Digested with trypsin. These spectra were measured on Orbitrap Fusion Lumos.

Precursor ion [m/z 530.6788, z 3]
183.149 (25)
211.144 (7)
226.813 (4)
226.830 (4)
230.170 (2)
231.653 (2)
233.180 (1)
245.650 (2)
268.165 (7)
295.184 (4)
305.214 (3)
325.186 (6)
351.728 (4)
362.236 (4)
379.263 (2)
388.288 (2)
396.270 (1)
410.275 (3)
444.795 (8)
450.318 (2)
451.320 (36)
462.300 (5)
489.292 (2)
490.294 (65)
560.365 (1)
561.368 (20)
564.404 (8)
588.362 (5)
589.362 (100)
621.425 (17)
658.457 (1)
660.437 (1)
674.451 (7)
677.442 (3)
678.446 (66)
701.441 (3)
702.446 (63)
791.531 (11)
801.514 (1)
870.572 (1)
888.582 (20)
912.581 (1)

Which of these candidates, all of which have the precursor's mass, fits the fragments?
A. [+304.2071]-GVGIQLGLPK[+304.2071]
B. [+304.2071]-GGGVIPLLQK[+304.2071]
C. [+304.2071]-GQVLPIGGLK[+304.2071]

[+304.2071]-GQVLPIGGLK[+304.2071], candidate C. Tally of matched b and y ions: 2 for A, 2 for B and 13 for C.

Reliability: 99%
Matched peaks: LP-CO internal (183.149), LP internal (211.144), PIG internal (268.165), tag ion (305.214), PIGG internal (325.186), b1 (362.236), y5++ (396.270), y6++ (444.795), y1 (451.320), a2 (462.300), b2 (490.294), a3 (561.368), y2 (564.404), b3 (589.362), y3 (621.425), y4-H2O (660.437), a4 (674.451), y4 (678.446), b4 (702.446), y5 (791.531), y6 (888.582), b6 (912.581)